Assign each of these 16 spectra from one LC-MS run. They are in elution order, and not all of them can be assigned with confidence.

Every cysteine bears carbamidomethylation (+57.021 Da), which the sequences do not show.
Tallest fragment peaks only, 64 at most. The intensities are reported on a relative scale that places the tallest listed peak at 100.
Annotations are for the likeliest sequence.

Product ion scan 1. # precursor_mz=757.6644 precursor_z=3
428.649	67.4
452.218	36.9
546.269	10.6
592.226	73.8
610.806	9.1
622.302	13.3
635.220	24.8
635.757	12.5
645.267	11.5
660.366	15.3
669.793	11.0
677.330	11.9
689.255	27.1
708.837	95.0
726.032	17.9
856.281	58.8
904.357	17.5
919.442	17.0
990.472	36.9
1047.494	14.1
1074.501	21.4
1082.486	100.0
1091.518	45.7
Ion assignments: 592.226: y4 | 856.281: y6 | 428.649: y6 2+ | 452.218: b4 | 677.330: b6 | 919.442: b9 | 990.472: b10 | 1091.518: b11 | 546.269: b11 2+ | 1082.486: y9-H3PO4 | 1074.501: b11-NH3
Candidate sequences: {"NHLSPQQGGATPQVPS(ph)PCCR": "fairly high"}

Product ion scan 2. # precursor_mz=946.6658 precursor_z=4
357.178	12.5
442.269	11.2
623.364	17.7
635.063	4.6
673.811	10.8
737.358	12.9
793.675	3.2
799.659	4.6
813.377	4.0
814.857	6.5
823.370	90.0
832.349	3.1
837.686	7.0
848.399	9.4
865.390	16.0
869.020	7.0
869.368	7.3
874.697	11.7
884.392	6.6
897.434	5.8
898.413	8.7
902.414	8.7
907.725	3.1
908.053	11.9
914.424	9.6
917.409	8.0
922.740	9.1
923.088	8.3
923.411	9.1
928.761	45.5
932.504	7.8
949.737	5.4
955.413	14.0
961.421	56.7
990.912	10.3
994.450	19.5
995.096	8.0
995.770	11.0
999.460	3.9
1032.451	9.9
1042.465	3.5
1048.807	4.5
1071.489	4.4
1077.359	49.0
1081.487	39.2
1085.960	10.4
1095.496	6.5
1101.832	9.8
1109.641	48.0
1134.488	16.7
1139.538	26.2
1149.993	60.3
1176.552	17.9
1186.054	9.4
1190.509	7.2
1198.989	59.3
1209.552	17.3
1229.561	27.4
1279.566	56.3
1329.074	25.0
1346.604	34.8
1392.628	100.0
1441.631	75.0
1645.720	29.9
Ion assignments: 737.358: y6 | 994.450: y8 | 1081.487: y9 | 1209.552: y10 | 1346.604: y11 | 673.811: y11 2+ | 1645.720: y14 | 823.370: y14 2+ | 990.912: y17 2+ | 1329.074: y24 2+ | 1441.631: y26 2+ | 961.421: y26 3+ | 995.096: y27 3+ | 902.414: b9 | 999.460: b10 | 848.399: y7-H2O | 814.857: y14-NH3 2+ | 1186.054: y22-H3PO4 2+ | 1229.561: y23-H3PO4 2+ | 1392.628: y26-H3PO4 2+ | 884.392: b9-H2O | 357.178: internal GVEA
Candidate sequences: {"VGVEASEETPQTSSSSARPGT(ph)PSDHQSQEASQFER": "low", "VGVEASEETPQTSS(ph)SSARPGTPSDHQSQEASQFER": "very low", "VGVEASEETPQTSSS(ph)SARPGTPSDHQSQEASQFER": "very low", "VGVEASEETPQTSSSS(ph)ARPGTPSDHQSQEASQFER": "very low"}
The doubt is over which residue is modified.

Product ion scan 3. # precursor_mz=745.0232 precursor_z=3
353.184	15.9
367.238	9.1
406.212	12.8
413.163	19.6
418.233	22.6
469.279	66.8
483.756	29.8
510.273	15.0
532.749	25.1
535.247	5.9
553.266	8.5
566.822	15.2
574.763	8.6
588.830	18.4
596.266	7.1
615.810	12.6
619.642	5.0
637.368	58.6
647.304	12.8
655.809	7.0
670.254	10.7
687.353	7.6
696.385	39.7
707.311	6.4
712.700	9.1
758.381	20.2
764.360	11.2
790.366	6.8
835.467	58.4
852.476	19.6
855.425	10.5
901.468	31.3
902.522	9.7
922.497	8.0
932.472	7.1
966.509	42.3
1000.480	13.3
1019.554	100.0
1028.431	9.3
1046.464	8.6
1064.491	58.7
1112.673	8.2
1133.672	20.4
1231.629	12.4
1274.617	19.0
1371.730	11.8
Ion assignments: 469.279: y4 | 637.368: y6 | 835.467: y8 | 418.233: y8 2+ | 922.497: y9 | 1019.554: y10 | 510.273: y10 2+ | 1371.730: y14 | 1000.480: y21-NH3 2+ | 596.266: b7-H3PO4 | 764.360: b9-H3PO4 | 353.184: internal PAPS
Candidate sequences: {"ESAAPAS(ph)PAPSPAPSPTPAPPQK": "low", "ES(ph)AAPASPAPSPAPSPTPAPPQK": "very low", "ESAAPASPAPS(ph)PAPSPTPAPPQK": "very low"}
The doubt is over which residue is modified.

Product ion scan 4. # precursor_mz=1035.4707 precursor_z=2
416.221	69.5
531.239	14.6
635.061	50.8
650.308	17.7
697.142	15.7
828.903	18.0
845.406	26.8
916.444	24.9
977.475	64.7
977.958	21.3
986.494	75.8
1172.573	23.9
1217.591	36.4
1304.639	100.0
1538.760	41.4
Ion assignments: 416.221: y4 | 531.239: y5 | 845.406: y8 | 916.444: y9 | 1217.591: y12 | 1304.639: y13 | 828.903: y17-H3PO4 2+ | 986.494: p-H3PO4 2+
Candidate sequences: {"LDSS(ph)PSVSSTLAAKDDPDGK": "low", "LDS(ph)SPSVSSTLAAKDDPDGK": "very low", "LDSSPS(ph)VSSTLAAKDDPDGK": "very low"}
The doubt is over which residue is modified.

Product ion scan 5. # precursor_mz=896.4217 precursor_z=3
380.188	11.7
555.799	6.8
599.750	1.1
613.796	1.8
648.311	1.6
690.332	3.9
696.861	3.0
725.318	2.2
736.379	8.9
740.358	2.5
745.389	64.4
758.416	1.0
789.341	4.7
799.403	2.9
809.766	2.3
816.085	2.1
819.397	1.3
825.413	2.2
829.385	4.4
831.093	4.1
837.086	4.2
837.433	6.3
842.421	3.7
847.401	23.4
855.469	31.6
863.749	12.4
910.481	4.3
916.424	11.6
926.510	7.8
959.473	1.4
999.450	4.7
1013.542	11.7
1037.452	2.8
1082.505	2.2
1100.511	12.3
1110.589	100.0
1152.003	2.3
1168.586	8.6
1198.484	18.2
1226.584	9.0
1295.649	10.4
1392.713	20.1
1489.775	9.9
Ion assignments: 758.416: y7 | 855.469: y8 | 926.510: y9 | 1013.542: y10 | 1110.589: y11 | 555.799: y11 2+ | 1295.649: y13 | 1392.713: y14 | 696.861: y14 2+ | 1489.775: y15 | 745.389: y15 2+ | 1168.586: y23 2+ | 1198.484: b11 | 599.750: b11 2+ | 725.318: b14 2+ | 789.341: b15 2+ | 736.379: y15-H2O 2+ | 1100.511: b11-H3PO4 | 740.358: b15-H3PO4 2+ | 916.424: b19-H3PO4 2+ | 863.749: p-H3PO4 3+
Candidate sequences: {"S(ph)PSPPTQHTGQPPGQPSAPSQLSAPR": "low", "SPS(ph)PPTQHTGQPPGQPSAPSQLSAPR": "very low"}
The doubt is over which residue is modified.

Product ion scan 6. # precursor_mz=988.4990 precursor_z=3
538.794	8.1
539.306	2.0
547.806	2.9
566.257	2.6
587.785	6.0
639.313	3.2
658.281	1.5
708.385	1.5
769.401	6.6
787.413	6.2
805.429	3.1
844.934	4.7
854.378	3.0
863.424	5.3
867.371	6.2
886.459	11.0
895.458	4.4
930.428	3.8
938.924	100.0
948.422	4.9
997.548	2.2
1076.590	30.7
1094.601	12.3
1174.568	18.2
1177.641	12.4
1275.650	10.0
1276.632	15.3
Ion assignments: 787.413: y7 | 997.548: y9 | 1094.601: y10 | 547.806: y10 2+ | 1276.632: y23 2+ | 1076.590: b10 | 538.794: b10 2+ | 1177.641: b11 | 844.934: b16 2+ | 769.401: y7-H2O | 895.458: y17-H3PO4 2+ | 886.459: b17-H3PO4 2+
Candidate sequences: {"VSKPSQLQAHTPASQQT(ph)PPLPPYASPR": "low", "VSKPSQLQAHTPASQQTPPLPPYAS(ph)PR": "very low", "VSKPSQLQAHTPAS(ph)QQTPPLPPYASPR": "very low"}
The doubt is over which residue is modified.

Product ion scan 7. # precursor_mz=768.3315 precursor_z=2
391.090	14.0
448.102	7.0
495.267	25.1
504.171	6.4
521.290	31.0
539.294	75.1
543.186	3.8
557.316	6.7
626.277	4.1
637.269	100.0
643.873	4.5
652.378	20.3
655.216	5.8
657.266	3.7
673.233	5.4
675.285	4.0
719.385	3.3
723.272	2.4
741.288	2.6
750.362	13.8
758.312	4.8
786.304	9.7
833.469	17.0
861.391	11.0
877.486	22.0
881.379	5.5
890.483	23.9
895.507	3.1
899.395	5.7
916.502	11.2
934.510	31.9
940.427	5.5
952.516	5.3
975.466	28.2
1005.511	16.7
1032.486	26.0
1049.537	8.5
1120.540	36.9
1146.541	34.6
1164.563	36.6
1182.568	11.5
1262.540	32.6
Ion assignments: 637.269: y5 | 750.362: y6 | 975.466: y8 | 1032.486: y9 | 1262.540: y11 | 504.171: b4 | 786.304: b7 | 899.395: b8 | 539.294: y5-H3PO4 | 652.378: y6-H3PO4 | 861.391: y7-NH3 | 877.486: y8-H3PO4 | 934.510: y9-H3PO4 | 1049.537: y10-H3PO4 | 1164.563: y11-H3PO4 | 543.186: b5-H2O | 881.379: b8-H2O | 758.312: a7 | 391.090: internal CDD
Candidate sequences: {"LCDDGPQLPTS(ph)PR": "medium", "LCDDGPQLPT(ph)SPR": "very low"}
The doubt is over which residue is modified.

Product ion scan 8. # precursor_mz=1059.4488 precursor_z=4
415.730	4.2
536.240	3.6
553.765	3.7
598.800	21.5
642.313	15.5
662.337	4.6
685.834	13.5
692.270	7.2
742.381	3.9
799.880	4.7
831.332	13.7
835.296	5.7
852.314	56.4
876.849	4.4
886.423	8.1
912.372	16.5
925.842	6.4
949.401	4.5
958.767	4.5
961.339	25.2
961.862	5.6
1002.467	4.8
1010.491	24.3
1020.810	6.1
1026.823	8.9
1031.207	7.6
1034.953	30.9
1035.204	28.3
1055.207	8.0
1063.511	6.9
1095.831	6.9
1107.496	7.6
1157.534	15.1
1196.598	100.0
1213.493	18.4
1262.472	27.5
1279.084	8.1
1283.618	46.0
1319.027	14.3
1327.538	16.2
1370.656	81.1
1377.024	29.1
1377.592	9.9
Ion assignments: 662.337: y6 | 886.423: y8 | 1196.598: y11 | 598.800: y11 2+ | 1283.618: y12 | 642.313: y12 2+ | 1370.656: y13 | 685.834: y13 2+ | 742.381: y14 2+ | 799.880: y15 2+ | 1157.534: y22 2+ | 1095.831: y31 3+ | 925.842: b16 2+ | 1262.472: b23 2+ | 1319.027: b24 2+ | 852.314: b8-H3PO4 | 692.270: b12-H3PO4 2+ | 876.849: b16-H3PO4 2+ | 912.372: b17-H3PO4 2+ | 1213.493: b23-H3PO4 2+ | 1327.538: b25-H3PO4 2+ | 1034.953: p-H3PO4 4+ | 1055.207: p-NH3 4+ | 1035.204: p-H3PO4 4+ iso1
Candidate sequences: {"NTADHDES(ph)PPRT(ph)PTGNAPSSESDIDISSPNVSHDESIAK": "low", "NT(ph)ADHDESPPRT(ph)PTGNAPSSESDIDISSPNVSHDESIAK": "very low", "NTADHDES(ph)PPRTPT(ph)GNAPSSESDIDISSPNVSHDESIAK": "very low"}
The doubt is over which residue is modified.

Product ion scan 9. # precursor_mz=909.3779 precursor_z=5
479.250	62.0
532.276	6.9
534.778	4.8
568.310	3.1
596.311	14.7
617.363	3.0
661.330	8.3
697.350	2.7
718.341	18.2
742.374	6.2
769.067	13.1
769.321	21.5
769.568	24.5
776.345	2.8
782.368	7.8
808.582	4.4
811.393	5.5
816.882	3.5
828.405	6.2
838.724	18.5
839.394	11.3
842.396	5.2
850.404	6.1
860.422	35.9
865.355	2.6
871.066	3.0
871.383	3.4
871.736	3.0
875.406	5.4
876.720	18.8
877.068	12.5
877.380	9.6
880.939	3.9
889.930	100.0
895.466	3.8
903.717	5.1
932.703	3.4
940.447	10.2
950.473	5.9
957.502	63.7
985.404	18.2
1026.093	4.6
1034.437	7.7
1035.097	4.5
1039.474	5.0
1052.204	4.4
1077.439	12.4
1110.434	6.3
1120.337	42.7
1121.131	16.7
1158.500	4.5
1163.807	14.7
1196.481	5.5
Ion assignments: 617.363: y5 | 957.502: y9 | 479.250: y9 2+ | 865.355: y15 2+ | 742.374: b6 | 950.473: b8 | 532.276: b9 2+ | 596.311: b10 2+ | 718.341: b12 2+ | 782.368: b13 2+ | 875.406: b15 2+ | 534.778: y10-H2O 2+ | 568.310: internal PGADKV
Candidate sequences: {"LLRDDEAHLQEDQGEEECFHDCSAS(ph)FEEEPGADKVENK": "low", "LLRDDEAHLQEDQGEEECFHDCS(ph)ASFEEEPGADKVENK": "low"}
The doubt is over which residue is modified.

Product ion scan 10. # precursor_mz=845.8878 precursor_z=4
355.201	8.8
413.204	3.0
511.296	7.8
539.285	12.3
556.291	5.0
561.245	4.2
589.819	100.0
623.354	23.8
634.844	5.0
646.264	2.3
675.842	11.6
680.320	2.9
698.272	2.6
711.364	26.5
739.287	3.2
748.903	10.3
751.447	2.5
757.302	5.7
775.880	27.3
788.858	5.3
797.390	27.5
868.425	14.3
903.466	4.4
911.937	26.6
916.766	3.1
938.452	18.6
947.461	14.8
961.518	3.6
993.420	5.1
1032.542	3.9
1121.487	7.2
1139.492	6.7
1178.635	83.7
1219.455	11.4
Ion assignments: 623.354: y5 | 751.447: y6 | 1178.635: y10 | 589.819: y10 2+ | 675.842: y12 2+ | 711.364: y13 2+ | 775.880: y14 2+ | 868.425: y16 2+ | 911.937: y17 2+ | 947.461: y18 2+ | 938.452: y18-H2O 2+ | 556.291: internal PGCLK
Candidate sequences: {"GVPNGIPAEDS(ph)EQLASGQEAGDPGCLKPLHEK": "fairly high"}

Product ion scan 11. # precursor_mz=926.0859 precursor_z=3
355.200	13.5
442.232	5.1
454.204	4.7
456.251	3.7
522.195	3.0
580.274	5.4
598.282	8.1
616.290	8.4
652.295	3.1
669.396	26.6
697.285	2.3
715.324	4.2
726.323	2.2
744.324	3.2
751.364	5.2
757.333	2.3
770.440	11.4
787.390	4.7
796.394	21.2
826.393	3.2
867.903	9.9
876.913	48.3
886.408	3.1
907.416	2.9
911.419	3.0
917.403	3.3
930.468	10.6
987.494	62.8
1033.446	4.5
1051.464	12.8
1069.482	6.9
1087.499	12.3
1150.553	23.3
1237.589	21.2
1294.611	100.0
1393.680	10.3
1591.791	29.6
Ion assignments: 669.396: y6 | 770.440: y7 | 930.468: y8 | 987.494: y9 | 1150.553: y10 | 1237.589: y11 | 1294.611: y12 | 1393.680: y13 | 1591.791: y15 | 796.394: y15 2+ | 787.390: y15-H2O 2+ | 355.200: b4-H2O | 442.232: b5-H2O | 616.290: b7-H3PO4 | 1087.499: b12-H3PO4
Candidate sequences: {"TASISSS(ph)PSEGTPTVGSYGCTPQSLPK": "very low", "TAS(ph)ISSSPSEGTPTVGSYGCTPQSLPK": "very low", "T(ph)ASISSSPSEGTPTVGSYGCTPQSLPK": "very low", "TASIS(ph)SSPSEGTPTVGSYGCTPQSLPK": "very low"}
The doubt is over which residue is modified.

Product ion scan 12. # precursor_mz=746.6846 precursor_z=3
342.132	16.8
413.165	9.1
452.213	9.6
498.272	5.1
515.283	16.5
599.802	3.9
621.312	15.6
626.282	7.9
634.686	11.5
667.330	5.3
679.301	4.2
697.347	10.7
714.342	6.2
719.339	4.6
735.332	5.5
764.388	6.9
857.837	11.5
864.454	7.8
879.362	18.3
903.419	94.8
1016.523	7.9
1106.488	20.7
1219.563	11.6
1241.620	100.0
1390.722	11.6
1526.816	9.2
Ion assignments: 735.332: y6 | 903.419: y8 | 452.213: y8 2+ | 1016.523: y9 | 1241.620: y12 | 621.312: y12 2+ | 764.388: y15 2+ | 864.454: y17 2+ | 714.342: b7-H3PO4
Candidate sequences: {"QNS(ph)TSLTGKPGALPANLDDMK": "low", "QNST(ph)SLTGKPGALPANLDDMK": "very low", "QNSTS(ph)LTGKPGALPANLDDMK": "very low"}
The doubt is over which residue is modified.

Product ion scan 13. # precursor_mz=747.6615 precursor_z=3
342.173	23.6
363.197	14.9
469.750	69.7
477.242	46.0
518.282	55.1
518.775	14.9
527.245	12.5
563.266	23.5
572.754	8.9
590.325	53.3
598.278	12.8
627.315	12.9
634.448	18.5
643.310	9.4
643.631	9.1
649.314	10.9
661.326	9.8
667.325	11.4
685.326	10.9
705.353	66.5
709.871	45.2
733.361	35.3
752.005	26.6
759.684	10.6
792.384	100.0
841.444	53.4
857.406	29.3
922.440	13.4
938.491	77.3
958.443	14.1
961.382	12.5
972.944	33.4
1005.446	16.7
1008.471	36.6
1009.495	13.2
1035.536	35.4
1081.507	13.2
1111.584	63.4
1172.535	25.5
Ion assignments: 363.197: y3 | 477.242: y4 | 590.325: y5 | 705.353: y6 | 792.384: y7 | 1008.471: y9-H3PO4 | 527.245: internal PPSSSA
Candidate sequences: {"LSPPSSSAASSYS(ph)FSDLNSTR": "medium"}

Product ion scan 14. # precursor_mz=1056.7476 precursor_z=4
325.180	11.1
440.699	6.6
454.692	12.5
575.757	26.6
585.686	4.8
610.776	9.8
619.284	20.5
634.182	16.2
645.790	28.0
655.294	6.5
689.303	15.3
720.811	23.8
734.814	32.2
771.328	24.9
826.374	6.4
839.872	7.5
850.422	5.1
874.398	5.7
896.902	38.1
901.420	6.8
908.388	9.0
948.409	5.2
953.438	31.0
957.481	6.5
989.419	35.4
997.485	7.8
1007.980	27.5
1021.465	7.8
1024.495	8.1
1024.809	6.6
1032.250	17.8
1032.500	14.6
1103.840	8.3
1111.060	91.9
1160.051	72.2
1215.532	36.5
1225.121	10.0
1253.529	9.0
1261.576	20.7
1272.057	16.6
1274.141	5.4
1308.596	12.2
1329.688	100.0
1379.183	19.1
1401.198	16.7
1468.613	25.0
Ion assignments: 850.422: y7 | 1160.051: y20 2+ | 771.328: b7 | 908.388: b8 | 454.692: b8 2+ | 1021.465: b9 | 575.757: b10 2+ | 619.284: b11 2+ | 1308.596: b12 | 1468.613: b13 | 734.814: b13 2+ | 839.872: b15 2+ | 896.902: b16 2+ | 953.438: b17 2+ | 1111.060: y20-H3PO4 2+ | 1329.688: y24-H3PO4 2+ | 645.790: b12-H2O 2+ | 1032.250: p-H3PO4 4+ | 1032.500: p-H3PO4 4+ iso1
Candidate sequences: {"DREGPTDHLESACPLNLPLQNNHTAADMYLSPVRS(ph)PK": "low", "DREGPTDHLESACPLNLPLQNNHTAADMYLS(ph)PVRSPK": "very low"}
The doubt is over which residue is modified.

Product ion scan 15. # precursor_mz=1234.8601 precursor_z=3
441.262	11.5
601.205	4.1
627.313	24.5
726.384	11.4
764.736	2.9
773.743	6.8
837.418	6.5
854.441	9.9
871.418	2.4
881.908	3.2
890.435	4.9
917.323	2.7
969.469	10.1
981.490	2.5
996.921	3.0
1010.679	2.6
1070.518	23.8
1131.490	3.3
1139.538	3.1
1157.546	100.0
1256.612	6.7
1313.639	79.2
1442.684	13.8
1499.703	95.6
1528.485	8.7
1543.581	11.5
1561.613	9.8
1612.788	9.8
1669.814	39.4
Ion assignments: 627.313: y5 | 726.384: y6 | 854.441: y7 | 969.469: y8 | 1070.518: y9 | 1157.546: y10 | 1256.612: y11 | 1313.639: y12 | 1442.684: y13 | 1499.703: y14 | 1612.788: y15 | 1669.814: y16 | 837.418: y7-NH3 | 1139.538: y10-H2O | 890.435: y17-H2O 2+ | 601.205: b6-H3PO4 | 1528.485: b14-H2O
Candidate sequences: {"T(ph)DADSESDNSDNNTIFVQGLGEGVSTDQVGEFFK": "very low", "TDADS(ph)ESDNSDNNTIFVQGLGEGVSTDQVGEFFK": "very low", "TDADSES(ph)DNSDNNTIFVQGLGEGVSTDQVGEFFK": "very low", "TDADSESDNS(ph)DNNTIFVQGLGEGVSTDQVGEFFK": "very low"}
The doubt is over which residue is modified.

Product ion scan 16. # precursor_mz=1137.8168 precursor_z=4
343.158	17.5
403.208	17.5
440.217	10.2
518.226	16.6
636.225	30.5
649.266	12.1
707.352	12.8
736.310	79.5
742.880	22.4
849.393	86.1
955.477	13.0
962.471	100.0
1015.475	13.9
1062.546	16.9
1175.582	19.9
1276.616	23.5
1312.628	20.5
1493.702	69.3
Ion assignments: 403.208: y3 | 518.226: y4 | 649.266: y5 | 736.310: y6 | 849.393: y7 | 962.471: y8 | 1175.582: y10 | 1276.616: y11 | 343.158: internal EVN
Candidate sequences: {"VDTLTGEVNFLKYLFLTELS(ph)QVQTHISDTNVILSMDNNR": "very low", "VDTLTGEVNFLKYLFLTELSQVQTHIS(ph)DTNVILSMDNNR": "very low", "VDTLTGEVNFLKYLFLTELSQVQT(ph)HISDTNVILSMDNNR": "very low", "VDTLTGEVNFLKYLFLT(ph)ELSQVQTHISDTNVILSMDNNR": "very low"}
The doubt is over which residue is modified.

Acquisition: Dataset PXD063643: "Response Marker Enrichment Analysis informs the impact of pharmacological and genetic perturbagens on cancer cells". Material from Homo sapiens was analysed. This study builds and validates an enrichment method, Response Marker Enrichment Analysis, for inferring the effects of drugs on cancer cells from proteomics data. In this phosphoproteomics set, three acute myeloid leukaemia cell lines (P31/FUJ, MV4-11, HL-60) were treated with cytarabine for 2, 6 or 24 hours or left as controls, in triplicate, to build compound activity marker signatures. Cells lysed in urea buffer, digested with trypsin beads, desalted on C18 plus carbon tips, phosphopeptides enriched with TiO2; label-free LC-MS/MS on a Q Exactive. Recorded for this sample: strain: MV4-11; material: acute myeloid leukaemia cell line cells; health: acute myeloid leukaemia; extract: phosphopeptide enrichment (TiO2). Peptides were generated by digestion with trypsin. Spectrometer: Q Exactive.